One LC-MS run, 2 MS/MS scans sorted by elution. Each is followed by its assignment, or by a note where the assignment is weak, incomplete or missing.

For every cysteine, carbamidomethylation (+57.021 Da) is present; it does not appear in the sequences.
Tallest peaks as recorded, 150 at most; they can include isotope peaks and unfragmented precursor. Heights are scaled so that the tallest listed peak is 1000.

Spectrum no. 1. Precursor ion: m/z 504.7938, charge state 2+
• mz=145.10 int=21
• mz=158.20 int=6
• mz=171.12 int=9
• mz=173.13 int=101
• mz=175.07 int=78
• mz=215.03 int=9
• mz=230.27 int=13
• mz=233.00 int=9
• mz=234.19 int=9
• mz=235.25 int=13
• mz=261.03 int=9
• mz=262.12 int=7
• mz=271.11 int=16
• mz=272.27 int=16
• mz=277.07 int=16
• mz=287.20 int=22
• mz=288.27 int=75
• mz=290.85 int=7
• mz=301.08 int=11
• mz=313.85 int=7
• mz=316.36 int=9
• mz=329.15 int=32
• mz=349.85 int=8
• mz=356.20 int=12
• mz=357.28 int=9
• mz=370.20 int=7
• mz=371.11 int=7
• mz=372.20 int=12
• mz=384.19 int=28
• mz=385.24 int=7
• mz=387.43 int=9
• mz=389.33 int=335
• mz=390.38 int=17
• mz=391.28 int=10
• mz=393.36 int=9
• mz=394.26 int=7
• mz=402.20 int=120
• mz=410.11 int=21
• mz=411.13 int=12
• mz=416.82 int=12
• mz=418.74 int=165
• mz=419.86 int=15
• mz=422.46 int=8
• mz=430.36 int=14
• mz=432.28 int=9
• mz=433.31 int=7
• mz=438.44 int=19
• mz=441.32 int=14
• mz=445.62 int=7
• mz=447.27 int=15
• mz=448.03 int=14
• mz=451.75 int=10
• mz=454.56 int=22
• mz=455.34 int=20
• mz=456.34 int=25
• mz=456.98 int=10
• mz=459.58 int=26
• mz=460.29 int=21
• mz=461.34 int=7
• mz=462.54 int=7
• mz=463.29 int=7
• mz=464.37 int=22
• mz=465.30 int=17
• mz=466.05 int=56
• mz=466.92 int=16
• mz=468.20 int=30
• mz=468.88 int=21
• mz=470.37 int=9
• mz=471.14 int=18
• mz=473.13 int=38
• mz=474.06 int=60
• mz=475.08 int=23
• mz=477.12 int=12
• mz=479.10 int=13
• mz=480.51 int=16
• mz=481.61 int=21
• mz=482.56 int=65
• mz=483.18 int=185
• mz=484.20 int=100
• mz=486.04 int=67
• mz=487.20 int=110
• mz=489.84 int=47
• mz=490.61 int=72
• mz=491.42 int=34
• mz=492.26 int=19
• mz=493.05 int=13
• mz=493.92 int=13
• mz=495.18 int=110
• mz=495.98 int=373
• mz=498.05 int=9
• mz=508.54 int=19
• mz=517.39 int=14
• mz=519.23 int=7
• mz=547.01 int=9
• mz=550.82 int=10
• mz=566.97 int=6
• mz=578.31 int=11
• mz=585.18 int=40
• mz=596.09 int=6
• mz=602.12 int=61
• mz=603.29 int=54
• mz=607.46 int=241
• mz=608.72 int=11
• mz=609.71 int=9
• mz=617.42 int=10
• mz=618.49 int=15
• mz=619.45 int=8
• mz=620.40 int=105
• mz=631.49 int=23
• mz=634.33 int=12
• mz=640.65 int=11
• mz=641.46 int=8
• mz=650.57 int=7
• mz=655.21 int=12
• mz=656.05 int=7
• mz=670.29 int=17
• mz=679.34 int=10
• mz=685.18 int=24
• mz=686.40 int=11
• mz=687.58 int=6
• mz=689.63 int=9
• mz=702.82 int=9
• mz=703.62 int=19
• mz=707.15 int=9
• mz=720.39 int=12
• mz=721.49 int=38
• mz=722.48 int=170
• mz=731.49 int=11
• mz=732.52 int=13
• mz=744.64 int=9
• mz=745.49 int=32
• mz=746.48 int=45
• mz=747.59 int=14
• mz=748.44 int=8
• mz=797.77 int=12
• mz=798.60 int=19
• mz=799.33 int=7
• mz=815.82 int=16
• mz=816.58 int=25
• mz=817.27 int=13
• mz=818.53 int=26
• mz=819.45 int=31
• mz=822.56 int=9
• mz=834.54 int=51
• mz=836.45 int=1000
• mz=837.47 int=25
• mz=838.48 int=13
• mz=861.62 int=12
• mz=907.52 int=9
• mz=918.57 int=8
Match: none found
Neutral mass: 1007.573 Da

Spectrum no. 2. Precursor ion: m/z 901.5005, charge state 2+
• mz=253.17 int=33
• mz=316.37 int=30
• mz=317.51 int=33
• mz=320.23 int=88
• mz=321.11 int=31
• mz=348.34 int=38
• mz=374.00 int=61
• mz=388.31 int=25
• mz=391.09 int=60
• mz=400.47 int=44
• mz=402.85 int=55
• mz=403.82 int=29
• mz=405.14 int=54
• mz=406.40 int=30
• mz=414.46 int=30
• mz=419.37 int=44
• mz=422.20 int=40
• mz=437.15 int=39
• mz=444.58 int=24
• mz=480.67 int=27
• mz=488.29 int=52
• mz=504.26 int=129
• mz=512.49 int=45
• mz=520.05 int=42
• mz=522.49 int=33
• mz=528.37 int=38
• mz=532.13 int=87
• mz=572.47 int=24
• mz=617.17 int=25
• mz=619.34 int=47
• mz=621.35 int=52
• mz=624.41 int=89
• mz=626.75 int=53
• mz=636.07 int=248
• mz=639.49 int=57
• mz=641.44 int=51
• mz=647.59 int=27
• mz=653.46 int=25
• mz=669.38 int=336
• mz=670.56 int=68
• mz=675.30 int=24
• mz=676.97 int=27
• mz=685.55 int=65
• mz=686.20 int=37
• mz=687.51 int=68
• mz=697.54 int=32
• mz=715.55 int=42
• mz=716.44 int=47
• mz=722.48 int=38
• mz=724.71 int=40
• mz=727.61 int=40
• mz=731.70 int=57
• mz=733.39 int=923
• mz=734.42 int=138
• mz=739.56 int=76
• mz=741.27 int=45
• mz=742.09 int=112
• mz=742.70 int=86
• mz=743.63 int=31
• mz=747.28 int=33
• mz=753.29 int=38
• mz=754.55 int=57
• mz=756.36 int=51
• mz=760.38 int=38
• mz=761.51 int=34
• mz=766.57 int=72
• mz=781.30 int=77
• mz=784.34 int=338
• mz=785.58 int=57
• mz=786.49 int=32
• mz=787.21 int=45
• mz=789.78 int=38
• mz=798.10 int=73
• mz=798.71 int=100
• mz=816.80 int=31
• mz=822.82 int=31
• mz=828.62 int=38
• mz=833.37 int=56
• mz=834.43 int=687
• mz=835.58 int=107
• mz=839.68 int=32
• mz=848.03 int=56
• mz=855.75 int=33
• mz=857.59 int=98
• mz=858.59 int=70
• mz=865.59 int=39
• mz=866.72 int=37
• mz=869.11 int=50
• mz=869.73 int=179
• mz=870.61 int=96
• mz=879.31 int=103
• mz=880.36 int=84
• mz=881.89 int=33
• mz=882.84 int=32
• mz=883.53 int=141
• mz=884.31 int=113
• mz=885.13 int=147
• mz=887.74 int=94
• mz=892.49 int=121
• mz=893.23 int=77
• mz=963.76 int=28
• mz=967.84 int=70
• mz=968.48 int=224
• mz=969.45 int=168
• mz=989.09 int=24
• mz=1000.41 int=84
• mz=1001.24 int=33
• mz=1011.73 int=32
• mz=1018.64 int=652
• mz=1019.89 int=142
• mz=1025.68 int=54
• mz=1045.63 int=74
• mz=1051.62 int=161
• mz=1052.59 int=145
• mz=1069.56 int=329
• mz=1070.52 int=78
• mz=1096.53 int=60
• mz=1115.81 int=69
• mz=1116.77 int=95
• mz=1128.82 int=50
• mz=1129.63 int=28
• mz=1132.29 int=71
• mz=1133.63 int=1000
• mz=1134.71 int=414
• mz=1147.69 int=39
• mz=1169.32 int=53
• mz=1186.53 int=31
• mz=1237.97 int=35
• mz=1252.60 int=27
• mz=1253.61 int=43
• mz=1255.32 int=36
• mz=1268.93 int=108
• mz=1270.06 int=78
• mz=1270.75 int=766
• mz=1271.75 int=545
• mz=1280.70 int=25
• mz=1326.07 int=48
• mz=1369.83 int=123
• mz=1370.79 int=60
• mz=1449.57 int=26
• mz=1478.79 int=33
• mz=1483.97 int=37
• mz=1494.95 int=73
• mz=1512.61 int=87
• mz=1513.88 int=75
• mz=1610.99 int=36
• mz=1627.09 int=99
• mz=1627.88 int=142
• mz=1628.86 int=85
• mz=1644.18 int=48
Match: unidentified
Neutral mass: 1800.986 Da

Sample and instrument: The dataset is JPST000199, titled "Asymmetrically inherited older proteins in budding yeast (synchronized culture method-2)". In terms of species, the sample is from Saccharomyces cerevisiae. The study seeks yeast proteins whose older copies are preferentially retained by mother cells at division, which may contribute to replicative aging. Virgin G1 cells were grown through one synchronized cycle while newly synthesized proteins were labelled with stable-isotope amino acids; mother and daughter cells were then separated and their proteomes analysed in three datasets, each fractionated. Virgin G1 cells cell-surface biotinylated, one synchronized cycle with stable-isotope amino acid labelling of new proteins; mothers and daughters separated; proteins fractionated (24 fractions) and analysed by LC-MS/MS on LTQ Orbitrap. Conditions of this sample: run type: fraction series; material: daughter cells; time: one synchronized cell cycle from virgin G1 cells; fraction: 8. Enzymatic digestion was performed using trypsin. Acquisition instrument: LTQ Orbitrap. Fragments were measured at unit resolution, so match them within 0.5 m/z.